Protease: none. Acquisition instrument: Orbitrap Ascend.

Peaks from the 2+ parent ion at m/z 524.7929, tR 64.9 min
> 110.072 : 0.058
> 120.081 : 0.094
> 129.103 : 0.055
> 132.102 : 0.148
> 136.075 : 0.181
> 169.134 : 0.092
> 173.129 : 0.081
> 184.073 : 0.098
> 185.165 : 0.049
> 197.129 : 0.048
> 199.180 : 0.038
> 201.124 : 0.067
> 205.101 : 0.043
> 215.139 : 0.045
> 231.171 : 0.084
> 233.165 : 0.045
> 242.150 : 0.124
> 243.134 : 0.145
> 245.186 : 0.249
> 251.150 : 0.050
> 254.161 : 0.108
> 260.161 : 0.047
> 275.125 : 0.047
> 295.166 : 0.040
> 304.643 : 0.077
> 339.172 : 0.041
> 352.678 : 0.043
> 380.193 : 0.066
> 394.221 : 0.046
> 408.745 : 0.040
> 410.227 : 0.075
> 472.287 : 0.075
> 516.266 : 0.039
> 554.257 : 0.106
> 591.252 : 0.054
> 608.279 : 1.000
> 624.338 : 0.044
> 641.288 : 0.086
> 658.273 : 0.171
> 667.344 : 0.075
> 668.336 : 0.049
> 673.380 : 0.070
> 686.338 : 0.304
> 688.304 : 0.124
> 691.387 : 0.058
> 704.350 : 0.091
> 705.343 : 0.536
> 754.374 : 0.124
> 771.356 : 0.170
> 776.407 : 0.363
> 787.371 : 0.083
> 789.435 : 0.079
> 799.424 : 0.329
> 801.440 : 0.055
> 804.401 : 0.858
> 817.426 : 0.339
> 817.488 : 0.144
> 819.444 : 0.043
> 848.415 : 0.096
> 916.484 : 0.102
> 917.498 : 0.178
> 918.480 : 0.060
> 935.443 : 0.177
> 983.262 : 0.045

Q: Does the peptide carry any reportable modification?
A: The answer is no.

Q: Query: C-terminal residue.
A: L/I, leucine or isoleucine.

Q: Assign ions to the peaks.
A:
110.07: imm(H)
132.10: y1
169.13: PV-CO internal
197.13: PV internal
245.19: y2
251.15: b2
304.64: b5^2+
591.25: b5-NH3
608.28: b5
688.30: b6-NH3
776.41: a7
787.37: b7-NH3
804.40: b7

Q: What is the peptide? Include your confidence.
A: LHDQNPVLL
Est. probability: 99%

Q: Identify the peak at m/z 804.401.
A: The peak at m/z 804.401 belongs to b7, i.e. the first 7 residues (LHDQNPV), charge 1+.